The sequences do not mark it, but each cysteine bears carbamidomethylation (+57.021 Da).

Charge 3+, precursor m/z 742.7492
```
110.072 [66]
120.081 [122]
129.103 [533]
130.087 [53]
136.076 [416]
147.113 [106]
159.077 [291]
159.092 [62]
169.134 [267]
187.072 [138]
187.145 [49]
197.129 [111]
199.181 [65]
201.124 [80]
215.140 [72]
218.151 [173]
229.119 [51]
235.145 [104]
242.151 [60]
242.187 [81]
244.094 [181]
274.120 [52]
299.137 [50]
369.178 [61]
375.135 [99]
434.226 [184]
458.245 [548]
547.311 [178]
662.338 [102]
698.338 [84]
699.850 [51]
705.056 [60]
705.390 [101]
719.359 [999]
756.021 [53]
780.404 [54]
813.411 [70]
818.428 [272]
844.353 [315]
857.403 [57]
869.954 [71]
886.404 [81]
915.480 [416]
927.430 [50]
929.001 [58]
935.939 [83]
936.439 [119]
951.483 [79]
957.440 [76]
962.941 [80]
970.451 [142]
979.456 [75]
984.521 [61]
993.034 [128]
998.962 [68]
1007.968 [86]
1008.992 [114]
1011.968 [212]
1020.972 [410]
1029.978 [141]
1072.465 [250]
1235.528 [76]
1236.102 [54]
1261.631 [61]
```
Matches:
* IKQDAEEAAAALEGVKLTIGAK | 60%
Precursor neutral mass: 2225.226 Da
What each peak is: 129.103 y1-H2O; 130.087 y1-NH3; 147.113 y1; 201.124 y2-NH3; 218.151 y2; 242.187 b2; 705.056 y21 3+; 705.390 y21 3+ 13C; 929.001 y19 2+; 984.521 y20-NH3 2+; 993.034 y20 2+

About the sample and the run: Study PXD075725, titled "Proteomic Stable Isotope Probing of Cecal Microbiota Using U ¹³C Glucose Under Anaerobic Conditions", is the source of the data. Experimental condition: organism: mouse cecal microbiota; treatment: 100% U-13C glucose labelling; medium: deoxygenated M9 medium with 0.3 g/L sodium thioglycolate; setting: anaerobic incubation. Enzymatic digestion was performed using trypsin. The peptide ions were fragmented by HCD; the mass spectrometer was Orbitrap Fusion Lumos.